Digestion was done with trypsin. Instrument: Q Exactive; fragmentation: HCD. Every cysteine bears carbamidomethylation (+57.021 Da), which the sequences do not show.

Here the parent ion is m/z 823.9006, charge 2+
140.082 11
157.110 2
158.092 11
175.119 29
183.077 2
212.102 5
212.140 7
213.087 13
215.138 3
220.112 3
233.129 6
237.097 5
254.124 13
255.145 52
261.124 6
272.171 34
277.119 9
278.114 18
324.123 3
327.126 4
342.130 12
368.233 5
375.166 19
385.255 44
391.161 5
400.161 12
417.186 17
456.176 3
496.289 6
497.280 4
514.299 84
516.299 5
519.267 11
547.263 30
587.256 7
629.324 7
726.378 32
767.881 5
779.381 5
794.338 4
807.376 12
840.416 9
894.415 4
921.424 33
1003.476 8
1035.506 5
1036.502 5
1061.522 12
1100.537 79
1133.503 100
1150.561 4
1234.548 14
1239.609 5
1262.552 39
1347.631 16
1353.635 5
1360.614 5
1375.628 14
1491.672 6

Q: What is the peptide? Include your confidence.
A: (+42.01)-AYNRPYNPDELPR
Match probability: 0.99

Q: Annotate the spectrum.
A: 175.119 y1, 272.171 y2, 385.255 y3, 514.299 y4, 629.324 y5, 726.378 y6, 840.416 y7, 1003.476 y8, 1100.537 y9, 277.119 b2, 391.161 b3, 547.263 b4, 807.376 b6, 921.424 b7, 1133.503 b9, 1262.552 b10, 1375.628 b11, 157.110 y1-H2O, 158.092 y1-NH3, 255.145 y2-NH3, 368.233 y3-NH3, 496.289 y4-H2O, 1239.609 y10-NH3, 519.267 a4, 779.381 a6, 1234.548 a10, 1347.631 a11, 212.102 int(NP), 213.087 int(PD), 233.129 int(PY-CO), 261.124 int(PY), 278.114 int(YN), 342.130 int(PDE), 375.166 int(PYN), 456.176 int(NPDE)